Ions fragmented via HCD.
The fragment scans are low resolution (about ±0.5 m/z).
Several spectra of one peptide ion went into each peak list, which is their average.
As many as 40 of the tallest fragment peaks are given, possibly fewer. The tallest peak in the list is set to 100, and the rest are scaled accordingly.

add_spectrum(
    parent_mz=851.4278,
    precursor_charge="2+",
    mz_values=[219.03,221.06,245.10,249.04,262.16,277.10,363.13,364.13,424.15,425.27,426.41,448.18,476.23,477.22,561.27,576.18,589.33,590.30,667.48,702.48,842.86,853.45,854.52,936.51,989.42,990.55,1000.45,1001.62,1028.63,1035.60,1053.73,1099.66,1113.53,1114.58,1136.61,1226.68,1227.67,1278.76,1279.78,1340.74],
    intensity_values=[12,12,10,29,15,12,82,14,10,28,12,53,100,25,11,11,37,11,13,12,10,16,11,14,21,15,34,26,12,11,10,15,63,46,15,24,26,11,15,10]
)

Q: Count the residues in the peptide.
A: 14 residues.

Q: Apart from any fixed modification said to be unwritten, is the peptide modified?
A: Yes. Modification list: cyclisation to pyroglutamate on Q1.

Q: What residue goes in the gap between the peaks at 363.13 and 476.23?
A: The gap is 113.10, which matches leucine or isoleucine (L/I), residue mass 113.08.

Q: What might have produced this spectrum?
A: Q[Gln->pyro-Glu]HNLIIFADEIYDK, 99%

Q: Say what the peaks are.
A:
262.16  y2
425.27  y3
667.48  y5
853.45  y7
1000.45  y8
1113.53  y9
1226.68  y10
249.04  b2
363.13  b3
476.23  b4
589.33  b5
702.48  b6
1035.60  b9
245.10  y2-NH3
221.06  a2
448.18  a4
561.27  a5
1136.61  a10
364.13  b3 13C
477.22  b4 13C
590.30  b5 13C
854.52  y7 13C
1001.62  y8 13C
1114.58  y9 13C